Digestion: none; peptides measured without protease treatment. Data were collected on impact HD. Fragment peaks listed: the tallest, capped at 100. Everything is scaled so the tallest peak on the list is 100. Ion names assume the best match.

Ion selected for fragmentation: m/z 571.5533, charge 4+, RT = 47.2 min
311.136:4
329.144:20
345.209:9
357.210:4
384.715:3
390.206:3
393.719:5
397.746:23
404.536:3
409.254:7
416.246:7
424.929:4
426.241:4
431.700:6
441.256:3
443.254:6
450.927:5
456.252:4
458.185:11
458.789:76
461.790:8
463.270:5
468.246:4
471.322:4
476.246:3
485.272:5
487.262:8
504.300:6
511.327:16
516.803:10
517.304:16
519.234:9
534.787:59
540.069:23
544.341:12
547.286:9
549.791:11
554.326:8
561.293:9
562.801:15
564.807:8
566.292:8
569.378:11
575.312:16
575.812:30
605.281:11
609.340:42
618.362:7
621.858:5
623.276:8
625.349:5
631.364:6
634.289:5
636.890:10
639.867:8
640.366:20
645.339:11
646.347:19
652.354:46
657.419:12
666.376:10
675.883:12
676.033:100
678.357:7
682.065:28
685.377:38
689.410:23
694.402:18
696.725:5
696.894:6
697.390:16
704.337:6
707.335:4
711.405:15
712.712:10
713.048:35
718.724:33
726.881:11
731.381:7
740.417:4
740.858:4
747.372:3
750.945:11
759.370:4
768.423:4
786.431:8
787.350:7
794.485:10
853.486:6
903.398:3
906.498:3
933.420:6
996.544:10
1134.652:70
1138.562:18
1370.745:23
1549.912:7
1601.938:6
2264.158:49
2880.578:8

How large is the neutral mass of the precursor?
2282.184 Da [(m/z − 1.00728) × 4].

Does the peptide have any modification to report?
Yes. On the peptide: acetylation on the N-terminus.

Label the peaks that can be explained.
416.25 is y4 | 544.34 is y5 | 657.42 is y6 | 794.49 is y7 | 397.75 is y7²⁺ | 461.79 is y8²⁺ | 511.33 is y9²⁺ | 640.37 is y11²⁺ | 675.88 is y12²⁺ | 450.93 is y12³⁺ | 711.41 is y13²⁺ | 1549.91 is y14 | 517.30 is y14³⁺ | 609.34 is y16³⁺ | 652.35 is y17³⁺ | 676.03 is y18³⁺ | 718.72 is y19³⁺ | 329.14 is b3 | 458.19 is b4 | 431.70 is b7²⁺ | 933.42 is b8 | 631.36 is y11-H2O²⁺ | 311.14 is b3-H2O | 357.21 is int(EVK) | 476.25 is int(FEKA)

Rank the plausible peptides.
(ac)-SQAEFEKAAEEVKHLKTKPA
Match probability: 99%
Could also be: none

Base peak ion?
m/z 676.033 represents y18³⁺, namely the last 18 residues (AEFEKAAEEVKHLKTKPA), charge 3+.

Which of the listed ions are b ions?
b3, b4, b7 and b8.

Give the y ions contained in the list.
y4, y5, y6, y7, y8, y9, y11, y12, y13, y14, y16, y17, y18 and y19.

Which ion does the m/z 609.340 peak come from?
m/z 609.340 is labelled y16³⁺, which refers to the last 16 residues (FEKAAEEVKHLKTKPA), charge 3+.